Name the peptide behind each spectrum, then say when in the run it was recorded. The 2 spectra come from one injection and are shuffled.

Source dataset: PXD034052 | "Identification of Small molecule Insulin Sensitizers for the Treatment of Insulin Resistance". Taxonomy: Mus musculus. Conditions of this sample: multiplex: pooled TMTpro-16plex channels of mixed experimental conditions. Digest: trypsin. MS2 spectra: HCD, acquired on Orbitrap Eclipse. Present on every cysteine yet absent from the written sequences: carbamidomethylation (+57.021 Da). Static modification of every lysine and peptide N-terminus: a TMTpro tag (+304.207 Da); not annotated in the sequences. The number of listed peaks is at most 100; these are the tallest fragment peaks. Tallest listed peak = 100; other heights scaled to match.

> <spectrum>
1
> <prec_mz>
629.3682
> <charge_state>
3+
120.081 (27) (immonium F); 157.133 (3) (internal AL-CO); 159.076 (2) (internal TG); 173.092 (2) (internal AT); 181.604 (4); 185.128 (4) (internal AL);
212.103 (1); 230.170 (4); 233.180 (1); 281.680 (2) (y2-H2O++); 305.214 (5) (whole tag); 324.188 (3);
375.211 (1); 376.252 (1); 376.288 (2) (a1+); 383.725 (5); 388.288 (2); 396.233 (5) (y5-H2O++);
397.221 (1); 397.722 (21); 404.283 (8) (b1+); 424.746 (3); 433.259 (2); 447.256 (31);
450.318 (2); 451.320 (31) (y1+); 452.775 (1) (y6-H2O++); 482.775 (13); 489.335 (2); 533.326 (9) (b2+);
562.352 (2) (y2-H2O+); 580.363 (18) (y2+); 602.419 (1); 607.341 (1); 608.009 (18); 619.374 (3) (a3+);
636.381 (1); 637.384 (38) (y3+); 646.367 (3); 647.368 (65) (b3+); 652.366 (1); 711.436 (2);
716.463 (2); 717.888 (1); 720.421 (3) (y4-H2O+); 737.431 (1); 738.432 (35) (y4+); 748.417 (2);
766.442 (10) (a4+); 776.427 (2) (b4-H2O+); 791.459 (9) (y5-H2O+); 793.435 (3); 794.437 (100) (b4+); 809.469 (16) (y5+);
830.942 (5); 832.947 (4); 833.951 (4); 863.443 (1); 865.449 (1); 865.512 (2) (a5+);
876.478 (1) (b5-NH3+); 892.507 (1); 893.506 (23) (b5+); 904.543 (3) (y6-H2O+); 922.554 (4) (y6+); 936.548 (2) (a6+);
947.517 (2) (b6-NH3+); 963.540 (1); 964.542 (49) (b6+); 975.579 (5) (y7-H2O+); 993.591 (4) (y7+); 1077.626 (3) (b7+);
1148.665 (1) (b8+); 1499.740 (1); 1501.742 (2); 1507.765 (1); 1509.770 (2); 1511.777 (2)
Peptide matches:
1. VENFVALATGEK | 99%
Retention time: 62.4 min

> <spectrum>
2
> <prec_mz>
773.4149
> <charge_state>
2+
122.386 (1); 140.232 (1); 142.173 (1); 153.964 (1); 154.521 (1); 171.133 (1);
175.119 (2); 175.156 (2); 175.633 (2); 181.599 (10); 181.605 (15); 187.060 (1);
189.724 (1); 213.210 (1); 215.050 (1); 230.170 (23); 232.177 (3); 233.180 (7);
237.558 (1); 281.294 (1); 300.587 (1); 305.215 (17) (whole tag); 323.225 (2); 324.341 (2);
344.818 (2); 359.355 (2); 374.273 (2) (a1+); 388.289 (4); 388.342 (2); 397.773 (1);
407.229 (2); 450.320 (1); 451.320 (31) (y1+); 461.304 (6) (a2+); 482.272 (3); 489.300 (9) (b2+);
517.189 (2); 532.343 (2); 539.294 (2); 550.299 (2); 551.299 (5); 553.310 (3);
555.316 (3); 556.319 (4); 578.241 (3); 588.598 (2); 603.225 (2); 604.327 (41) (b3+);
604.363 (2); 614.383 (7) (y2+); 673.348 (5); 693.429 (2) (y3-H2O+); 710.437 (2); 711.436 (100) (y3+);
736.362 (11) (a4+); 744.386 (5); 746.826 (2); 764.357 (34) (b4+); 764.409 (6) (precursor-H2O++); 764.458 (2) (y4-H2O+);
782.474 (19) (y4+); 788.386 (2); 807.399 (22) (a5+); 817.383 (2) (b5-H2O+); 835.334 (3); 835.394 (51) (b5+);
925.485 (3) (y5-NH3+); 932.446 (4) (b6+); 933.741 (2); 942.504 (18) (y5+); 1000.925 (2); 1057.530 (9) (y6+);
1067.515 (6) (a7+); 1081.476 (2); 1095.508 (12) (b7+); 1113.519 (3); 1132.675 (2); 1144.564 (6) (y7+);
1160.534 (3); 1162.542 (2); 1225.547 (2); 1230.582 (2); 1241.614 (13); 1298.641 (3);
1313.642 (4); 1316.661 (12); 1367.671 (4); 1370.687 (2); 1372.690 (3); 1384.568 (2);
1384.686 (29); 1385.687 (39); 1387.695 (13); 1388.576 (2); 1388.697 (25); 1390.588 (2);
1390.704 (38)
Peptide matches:
1. PSDCAPYK | 99%
Retention time: 10.0 min